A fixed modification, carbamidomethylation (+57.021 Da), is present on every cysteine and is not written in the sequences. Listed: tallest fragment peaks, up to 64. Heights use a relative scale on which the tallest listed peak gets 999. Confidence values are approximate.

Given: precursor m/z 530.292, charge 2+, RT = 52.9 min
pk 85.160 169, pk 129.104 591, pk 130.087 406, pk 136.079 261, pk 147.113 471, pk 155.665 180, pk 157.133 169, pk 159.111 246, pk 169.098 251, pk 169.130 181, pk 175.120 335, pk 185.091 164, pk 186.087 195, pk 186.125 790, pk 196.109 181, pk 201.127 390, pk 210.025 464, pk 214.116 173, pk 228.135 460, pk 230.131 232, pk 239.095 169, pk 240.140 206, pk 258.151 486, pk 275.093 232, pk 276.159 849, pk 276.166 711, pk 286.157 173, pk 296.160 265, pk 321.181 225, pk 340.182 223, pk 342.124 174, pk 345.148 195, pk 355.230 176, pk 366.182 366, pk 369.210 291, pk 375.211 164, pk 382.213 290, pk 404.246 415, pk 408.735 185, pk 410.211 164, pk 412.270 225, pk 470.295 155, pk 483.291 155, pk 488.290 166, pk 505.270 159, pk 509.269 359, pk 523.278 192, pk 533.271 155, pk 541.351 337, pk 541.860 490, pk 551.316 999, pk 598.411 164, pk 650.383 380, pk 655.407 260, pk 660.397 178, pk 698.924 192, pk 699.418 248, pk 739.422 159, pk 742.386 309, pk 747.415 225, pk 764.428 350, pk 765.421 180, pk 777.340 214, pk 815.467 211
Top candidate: [Gln->pyro-Glu]-QALNVFKEK (0.99)
PTMs: cyclisation to pyroglutamate on the N-terminus; Matched intensity: 30%; Cleavages seen: 6 of 8; Protein: Uncharacterized protein (CHLRE_06g259100v5, A0A2K3DMK6); Location: 723-731; Observed mass: 1058.569 Da; Stretches of unproven order: Q1-L3
Assigned peaks: 147.113 (y1); 276.159 (y2); 404.246 (y3); 551.316 (y4); 276.166 (y4++); 650.383 (y5); 764.428 (y6); 296.160 (b3); 410.211 (b4); 509.269 (b5); 130.087 (y1-NH3); 747.415 (y6-NH3)

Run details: Source species: Chlamydomonas reinhardtii. The sample: strain: CC-503 cw92 mt+; material: cells; extract: nuclear proteins; medium: TAP medium; time: 24 h. Cleavage enzyme: trypsin. The data come from maXis.